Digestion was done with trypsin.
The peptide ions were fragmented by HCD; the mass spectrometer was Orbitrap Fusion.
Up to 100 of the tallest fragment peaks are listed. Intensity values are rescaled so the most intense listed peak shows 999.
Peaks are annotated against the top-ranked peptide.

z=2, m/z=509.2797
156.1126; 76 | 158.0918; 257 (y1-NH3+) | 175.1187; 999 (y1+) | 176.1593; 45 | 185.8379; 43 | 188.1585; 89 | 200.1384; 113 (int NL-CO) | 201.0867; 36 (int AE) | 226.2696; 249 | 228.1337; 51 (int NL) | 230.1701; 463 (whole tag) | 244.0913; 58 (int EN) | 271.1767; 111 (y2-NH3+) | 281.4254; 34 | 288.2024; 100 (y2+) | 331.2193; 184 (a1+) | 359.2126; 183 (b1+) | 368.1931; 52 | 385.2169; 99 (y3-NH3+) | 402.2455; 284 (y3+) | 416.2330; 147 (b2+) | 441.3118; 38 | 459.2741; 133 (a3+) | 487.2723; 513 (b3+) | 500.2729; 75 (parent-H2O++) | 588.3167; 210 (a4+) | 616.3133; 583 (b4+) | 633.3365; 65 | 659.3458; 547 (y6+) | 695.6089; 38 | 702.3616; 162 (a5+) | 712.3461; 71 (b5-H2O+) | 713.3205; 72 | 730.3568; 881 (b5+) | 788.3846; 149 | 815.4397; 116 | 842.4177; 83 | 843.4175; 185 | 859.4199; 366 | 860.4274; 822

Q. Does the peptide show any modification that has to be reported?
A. Modified: yes (a TMT 6/10/11-plex tag on the N-terminus).

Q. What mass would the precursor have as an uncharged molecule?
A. Using (m/z − 1.00728) × 2, the mass is 1016.545 Da.

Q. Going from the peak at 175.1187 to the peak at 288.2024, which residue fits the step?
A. That is a gap of 113.0837, so it matches leucine or isoleucine (L/I) (residue mass 113.0841).

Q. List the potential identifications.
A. [TMT6plex]-EGAENLR
Conf.: secure